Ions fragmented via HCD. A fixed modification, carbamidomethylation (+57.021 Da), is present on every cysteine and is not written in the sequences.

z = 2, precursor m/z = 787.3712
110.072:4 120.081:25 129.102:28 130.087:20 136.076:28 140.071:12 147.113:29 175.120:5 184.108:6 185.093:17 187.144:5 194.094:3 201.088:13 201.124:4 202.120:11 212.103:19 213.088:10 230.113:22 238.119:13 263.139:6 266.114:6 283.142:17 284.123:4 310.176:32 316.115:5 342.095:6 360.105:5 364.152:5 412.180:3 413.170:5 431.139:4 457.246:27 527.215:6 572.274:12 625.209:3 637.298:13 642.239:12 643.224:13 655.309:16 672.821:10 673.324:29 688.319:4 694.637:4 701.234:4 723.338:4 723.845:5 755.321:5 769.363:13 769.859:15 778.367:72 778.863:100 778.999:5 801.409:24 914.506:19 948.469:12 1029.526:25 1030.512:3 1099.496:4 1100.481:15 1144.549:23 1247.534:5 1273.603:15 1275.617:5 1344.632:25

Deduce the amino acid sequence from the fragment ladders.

Given a precursor m/z of 787.3712 and a charge of 2+, the neutral mass equals 1572.728 Da.

y ladder (C-terminus first), start = water + proton (19.018):
y1 147.113: +128.095 = K
y2 310.176: +163.063 = Y
y3 457.246: +147.070 = F
y4 572.274: +115.028 = D
y5 673.324: +101.050 = T
y6 801.409: +128.085 = K
y7 914.506: +113.097 = L/I
y8 1029.526: +115.020 = D
y9 1144.549: +115.023 = D
y10 1273.603: +129.054 = E
y11 1344.632: +71.029 = A
MH+ minus the last y ion: 229.10 = tentatively Q + T, order unknown

What the steps support is [229.10 Da]AEDDLKTDFYK; they leave the rest open. Each L may be isoleucine.

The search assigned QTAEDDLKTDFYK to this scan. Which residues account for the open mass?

QT accounts for the 229.10 gap (calc. 229.106).
Total: 1572.731 Da calculated, 1572.728 Da from the precursor.

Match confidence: confident
Peaks accounted for:
prec-NH3++ 778.86
prec-H2O++ 778.37
y2+ 310.18
y5+ 673.32
y1+ 147.11
y1-H2O+ 129.10
Y immonium 136.08
y3+ 457.25
y11+ 1344.63
y8+ 1029.53
F immonium 120.08
y6+ 801.41
y9+ 1144.55
b2+ 230.11
y1-NH3+ 130.09
y7+ 914.51
b2-H2O+ 212.10
b3-H2O+ 283.14
y5-H2O+ 655.31
b10-NH3+ 1100.48
y10+ 1273.60
int(AE) 201.09
b6-NH3+ 643.22
y10++ 637.30
b6-H2O+ 642.24
y4+ 572.27
a2+ 202.12
b2-NH3+ 213.09
y11++ 672.82
b5-H2O+ 527.22
int(EDD-H2O) 342.10
int(TDF) 364.15
b11-NH3+ 1247.53
b4-NH3+ 413.17
int(AED) 316.12
int(EDD) 360.11
b7-H2O+ 755.32
y12++ isotope 723.85
int(AEDD) 431.14
b10-H2O+ 1099.50
y12++ 723.34
b3-NH3+ 284.12
b4-H2O+ 412.18